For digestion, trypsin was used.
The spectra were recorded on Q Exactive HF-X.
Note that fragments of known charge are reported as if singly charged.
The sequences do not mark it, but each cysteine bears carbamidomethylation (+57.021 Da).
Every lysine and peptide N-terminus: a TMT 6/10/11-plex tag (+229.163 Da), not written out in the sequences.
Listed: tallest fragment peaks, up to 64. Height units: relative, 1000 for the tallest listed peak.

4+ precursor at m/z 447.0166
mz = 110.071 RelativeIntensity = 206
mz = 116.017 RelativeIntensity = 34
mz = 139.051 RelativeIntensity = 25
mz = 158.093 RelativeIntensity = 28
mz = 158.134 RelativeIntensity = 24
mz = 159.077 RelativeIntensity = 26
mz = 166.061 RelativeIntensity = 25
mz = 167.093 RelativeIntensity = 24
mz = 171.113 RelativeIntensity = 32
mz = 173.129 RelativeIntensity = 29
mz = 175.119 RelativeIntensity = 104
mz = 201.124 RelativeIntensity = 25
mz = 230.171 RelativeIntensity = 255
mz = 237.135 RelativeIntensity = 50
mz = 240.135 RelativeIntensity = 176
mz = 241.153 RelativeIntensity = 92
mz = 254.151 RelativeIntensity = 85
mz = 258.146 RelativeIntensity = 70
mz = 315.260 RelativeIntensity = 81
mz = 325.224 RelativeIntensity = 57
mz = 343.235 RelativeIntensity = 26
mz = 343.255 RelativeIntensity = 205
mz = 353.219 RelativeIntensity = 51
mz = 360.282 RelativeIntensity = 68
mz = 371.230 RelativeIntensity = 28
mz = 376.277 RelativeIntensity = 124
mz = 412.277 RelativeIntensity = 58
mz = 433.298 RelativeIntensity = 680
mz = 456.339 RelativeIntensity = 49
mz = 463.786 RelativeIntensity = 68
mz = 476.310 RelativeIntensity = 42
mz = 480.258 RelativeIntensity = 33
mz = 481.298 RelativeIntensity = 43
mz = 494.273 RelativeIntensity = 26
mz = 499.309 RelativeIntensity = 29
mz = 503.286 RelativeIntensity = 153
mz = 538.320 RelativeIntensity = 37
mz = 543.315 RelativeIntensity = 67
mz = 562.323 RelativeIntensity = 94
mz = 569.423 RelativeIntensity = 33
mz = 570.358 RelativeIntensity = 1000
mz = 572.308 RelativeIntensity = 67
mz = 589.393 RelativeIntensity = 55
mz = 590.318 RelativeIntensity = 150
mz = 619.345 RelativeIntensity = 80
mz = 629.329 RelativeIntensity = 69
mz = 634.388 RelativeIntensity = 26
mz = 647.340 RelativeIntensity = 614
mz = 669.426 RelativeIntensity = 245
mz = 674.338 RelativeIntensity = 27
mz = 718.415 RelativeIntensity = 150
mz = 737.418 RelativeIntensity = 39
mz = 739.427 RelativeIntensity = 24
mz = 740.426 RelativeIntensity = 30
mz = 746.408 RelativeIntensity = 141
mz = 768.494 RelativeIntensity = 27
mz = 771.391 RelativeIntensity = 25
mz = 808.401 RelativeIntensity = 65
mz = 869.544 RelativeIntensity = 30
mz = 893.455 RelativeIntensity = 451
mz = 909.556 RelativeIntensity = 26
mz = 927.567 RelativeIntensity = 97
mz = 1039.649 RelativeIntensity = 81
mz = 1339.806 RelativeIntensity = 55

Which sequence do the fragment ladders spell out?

Converting the precursor at m/z 447.0166 (4+) to neutral mass gives 1784.037 Da.

In the y series, reading runs from the C-terminus and begins at water plus a proton (19.018):
y1 376.277: +357.259 = K(+229.16)
y2 433.298: +57.021 = G
y3 570.358: +137.060 = H
y4 669.426: +99.068 = V
y5 768.494: +99.068 = V
y6 869.544: +101.050 = T
y8 1039.649: +170.105 = tentatively A + V, or G + L/I, order unknown
Last y ion to MH+: 745.40 = a gap, not read here

b series | from N-terminus | start H+ (1.007):
b1 343.255: +342.248 = L/I with the terminal +229.16
b2 503.286: +160.031 = C(+57.02)
b3 590.318: +87.032 = S
b4 647.340: +57.022 = G
b5 746.408: +99.068 = V

What the steps support is LCSGV(170.105 Da)TVVHGK; they leave the rest open. Mass does not tell L from I, so L stands for either.

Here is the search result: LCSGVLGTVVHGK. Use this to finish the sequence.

LG accounts for the 170.105 gap (calc. 170.106).
Peptide mass: 1784.038 Da (calculated).

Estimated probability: 0.99
Marked peaks: y3 at 570.36, y2 at 433.30, b4 at 647.34, tag ion at 230.17, y4 at 669.43, H immonium at 110.07, b1 at 343.26, int. GTV-H2O at 240.14, b2 at 503.29, a5 at 718.42, b3 at 590.32, b5 at 746.41, y1 at 376.28, a3 at 562.32, y8 at 1039.65, a1 at 315.26, a4 at 619.35, int. GTV at 258.15, b4-H2O at 629.33, y7²⁺ at 463.79, b3-H2O at 572.31, int. VH at 237.14, int. LG at 171.11, y6 at 869.54, int. TV-CO at 173.13, int. VLGT at 371.23, y5 at 768.49, int. GT at 159.08, int. TV at 201.12